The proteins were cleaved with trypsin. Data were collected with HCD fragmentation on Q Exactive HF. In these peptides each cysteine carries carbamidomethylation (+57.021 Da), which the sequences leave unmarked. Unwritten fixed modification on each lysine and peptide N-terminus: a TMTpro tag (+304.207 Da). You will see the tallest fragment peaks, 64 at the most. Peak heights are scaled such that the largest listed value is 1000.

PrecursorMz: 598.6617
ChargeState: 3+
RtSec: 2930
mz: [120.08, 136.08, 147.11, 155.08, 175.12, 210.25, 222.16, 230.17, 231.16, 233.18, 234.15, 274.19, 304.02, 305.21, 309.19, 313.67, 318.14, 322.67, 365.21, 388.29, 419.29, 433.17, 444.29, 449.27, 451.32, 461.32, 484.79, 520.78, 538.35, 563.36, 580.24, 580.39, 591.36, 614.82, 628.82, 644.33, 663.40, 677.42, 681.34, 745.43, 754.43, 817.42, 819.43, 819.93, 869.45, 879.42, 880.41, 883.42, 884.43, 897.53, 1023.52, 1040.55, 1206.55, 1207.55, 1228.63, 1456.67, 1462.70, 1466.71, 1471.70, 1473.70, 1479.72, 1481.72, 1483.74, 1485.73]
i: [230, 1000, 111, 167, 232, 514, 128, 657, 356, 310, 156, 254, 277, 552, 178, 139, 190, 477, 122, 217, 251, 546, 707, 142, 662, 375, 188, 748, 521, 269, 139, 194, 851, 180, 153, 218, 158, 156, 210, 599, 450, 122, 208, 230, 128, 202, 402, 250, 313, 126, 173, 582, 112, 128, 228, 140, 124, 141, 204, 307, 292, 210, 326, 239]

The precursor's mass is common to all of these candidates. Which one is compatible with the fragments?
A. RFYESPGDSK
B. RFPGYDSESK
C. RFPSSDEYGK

B: RFPGYDSESK. How many b and y ions match? 6 for A, 9 for B and 3 for C.

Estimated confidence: 0.99
Fragment ions: [(120.08, "imm(F)"), (136.08, "imm(Y)"), (231.16, "b1²⁺"), (305.21, "intact tag"), (318.14, "int PGY"), (433.17, "int PGYD"), (451.32, "y1"), (461.32, "b1"), (520.78, "b6²⁺"), (538.35, "y2"), (580.39, "a2"), (591.36, "b2-NH3"), (628.82, "b8²⁺"), (745.43, "b4-NH3"), (754.43, "y4"), (869.45, "y5"), (1023.52, "b6-NH3"), (1040.55, "b6")]